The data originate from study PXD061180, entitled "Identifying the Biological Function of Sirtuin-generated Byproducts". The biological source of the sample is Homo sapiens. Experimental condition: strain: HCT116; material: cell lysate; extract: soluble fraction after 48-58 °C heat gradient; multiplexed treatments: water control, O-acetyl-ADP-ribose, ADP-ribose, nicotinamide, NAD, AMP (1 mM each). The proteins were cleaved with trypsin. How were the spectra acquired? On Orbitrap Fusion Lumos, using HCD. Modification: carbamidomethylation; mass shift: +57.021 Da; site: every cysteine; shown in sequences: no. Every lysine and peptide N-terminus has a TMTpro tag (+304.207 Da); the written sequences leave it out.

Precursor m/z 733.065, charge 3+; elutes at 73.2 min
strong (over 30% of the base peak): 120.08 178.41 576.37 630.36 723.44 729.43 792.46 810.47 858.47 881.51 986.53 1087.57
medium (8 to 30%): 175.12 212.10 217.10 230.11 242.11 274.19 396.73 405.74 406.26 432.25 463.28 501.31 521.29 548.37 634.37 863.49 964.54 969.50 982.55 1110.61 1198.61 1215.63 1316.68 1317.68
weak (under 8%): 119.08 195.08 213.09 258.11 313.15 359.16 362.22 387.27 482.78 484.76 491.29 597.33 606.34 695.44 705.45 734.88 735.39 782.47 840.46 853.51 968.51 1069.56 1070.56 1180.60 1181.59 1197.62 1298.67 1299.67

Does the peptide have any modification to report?
The answer is no.

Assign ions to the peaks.
576.37 (b3); 723.44 (b4); 1087.57 (y9); 858.47 (y7); 986.53 (y8); 729.43 (y6); 810.47 (b5); 120.08 (F immonium); 630.36 (y5); 881.51 (b6); 792.46 (b5-H2O); 175.12 (y1); 501.31 (y4); 463.28 (b2); 230.11 (internal-TQ); 1215.63 (y10); 982.55 (b7); 548.37 (a3); 1198.61 (y10-NH3); 274.19 (y2); 969.50 (y8-NH3); 1317.68 (y11 isotope); 406.26 (b1); 863.49 (b6-H2O); 1316.68 (y11); 964.54 (b7-H2O); 212.10 (internal-TQ-H2O); 1110.61 (b8); 695.44 (a4); 387.27 (y3); 840.46 (y7-H2O); 853.51 (a6); 1197.62 (y10-H2O); 1070.56 (y9-NH3); 968.51 (y8-H2O); 258.11 (internal-QE); 359.16 (internal-TQE); 1299.67 (y11-H2O isotope); 782.47 (a5); 1069.56 (y9-H2O); 484.76 (y8-H2O++); 1298.67 (y11-H2O)

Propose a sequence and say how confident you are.
TGLFSATQTQEVENLVR 0.99

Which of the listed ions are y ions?
y1, y2, y3, y4, y5, y6, y7, y8, y9, y10 and y11.

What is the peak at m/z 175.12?
The peak at m/z 175.12 belongs to y1, i.e. the last residue (R), charge 1+.